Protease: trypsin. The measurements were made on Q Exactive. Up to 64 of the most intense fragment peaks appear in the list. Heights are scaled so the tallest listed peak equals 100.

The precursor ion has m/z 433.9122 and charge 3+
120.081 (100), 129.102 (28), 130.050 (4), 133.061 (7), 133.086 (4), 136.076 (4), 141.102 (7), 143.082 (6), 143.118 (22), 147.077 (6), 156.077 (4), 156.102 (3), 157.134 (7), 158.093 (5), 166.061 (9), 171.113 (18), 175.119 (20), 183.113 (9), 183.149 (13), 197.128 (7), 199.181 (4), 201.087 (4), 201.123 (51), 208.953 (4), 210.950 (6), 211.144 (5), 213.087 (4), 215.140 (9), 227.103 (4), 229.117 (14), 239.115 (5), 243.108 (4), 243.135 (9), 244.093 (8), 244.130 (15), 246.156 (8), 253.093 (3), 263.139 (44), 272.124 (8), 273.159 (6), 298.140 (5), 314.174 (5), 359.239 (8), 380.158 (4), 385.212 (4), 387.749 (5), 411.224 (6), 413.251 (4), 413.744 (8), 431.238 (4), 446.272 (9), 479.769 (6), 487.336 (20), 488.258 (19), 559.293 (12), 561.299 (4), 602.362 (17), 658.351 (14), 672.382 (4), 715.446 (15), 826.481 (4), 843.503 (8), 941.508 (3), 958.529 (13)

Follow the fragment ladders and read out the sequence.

For precursor m/z 433.9122 and charge 3+: neutral mass 1298.715 Da.

From the C-terminus, the y series, with water plus one proton (19.018) as its origin:
y1 175.119: +156.101 = R
y2 246.156: +71.037 = A
y3 359.239: +113.083 = L/I
y4 487.336: +128.097 = K
y5 602.362: +115.026 = D
y6 715.446: +113.084 = L/I
y7 843.503: +128.057 = Q
y8 958.529: +115.026 = D
MH+ exceeds the last y ion by 341.19, corresponding to a stretch of undetermined residues

So far the sequence reads (341.19 Da)DQLDKLAR, with masses in place of the unread parts. Mass does not tell L from I, so L stands for either.

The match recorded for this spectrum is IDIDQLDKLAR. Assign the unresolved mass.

341.19 Da is IDI, whose residues add up to 341.195.
The peptide's calculated mass is 1298.719 Da.

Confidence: 99%
Annotated peaks: a2 = 201.123 | y1 = 175.119 | y4 = 487.336 | y5 = 602.362 | y6 = 715.446 | b2 = 229.117 | y8 = 958.529 | y7-NH3(2+) = 413.744 | y7 = 843.503 | y2 = 246.156 | y3 = 359.239 | y8(2+) = 479.769 | y1-NH3 = 158.093 | y7-NH3 = 826.481 | y7-H2O(2+) = 413.251